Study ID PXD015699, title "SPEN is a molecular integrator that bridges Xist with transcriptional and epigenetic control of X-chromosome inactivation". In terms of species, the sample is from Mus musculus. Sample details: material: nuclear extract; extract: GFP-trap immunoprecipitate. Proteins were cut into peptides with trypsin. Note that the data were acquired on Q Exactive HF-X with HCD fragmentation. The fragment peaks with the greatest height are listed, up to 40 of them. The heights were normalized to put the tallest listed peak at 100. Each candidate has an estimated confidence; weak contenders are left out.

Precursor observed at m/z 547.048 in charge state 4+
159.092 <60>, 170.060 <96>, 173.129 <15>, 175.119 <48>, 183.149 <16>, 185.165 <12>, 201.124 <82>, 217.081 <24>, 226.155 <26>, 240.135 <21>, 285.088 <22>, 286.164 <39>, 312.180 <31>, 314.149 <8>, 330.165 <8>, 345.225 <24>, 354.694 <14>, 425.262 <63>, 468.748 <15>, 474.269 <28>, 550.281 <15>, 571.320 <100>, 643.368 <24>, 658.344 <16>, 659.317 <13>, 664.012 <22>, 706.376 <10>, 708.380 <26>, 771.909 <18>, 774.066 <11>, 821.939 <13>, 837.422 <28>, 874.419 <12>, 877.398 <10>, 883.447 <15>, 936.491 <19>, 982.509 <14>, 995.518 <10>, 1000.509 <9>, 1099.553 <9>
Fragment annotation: 175.119 = y1 +R | 312.180 = y2 +H | 425.262 = y3 +L | 643.368 = y5 +AF | 821.939 = y14 2+ | 874.419 = b8 | 658.344 = b12 2+ | 771.909 = b14 2+ +LN | 706.376 = b13-NH3 2+ | 330.165 = internal-ISE
Best hit: ATEKISEDLRATLNAFLHR - 0.90
Formula: C95H157N29O30 | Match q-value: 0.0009 | Species: Mus musculus | Neutral mass: 2184.163 Da | Order not shown by the fragments: A1-I5, S6-D8, L9-T12, L13-N14, A15-F16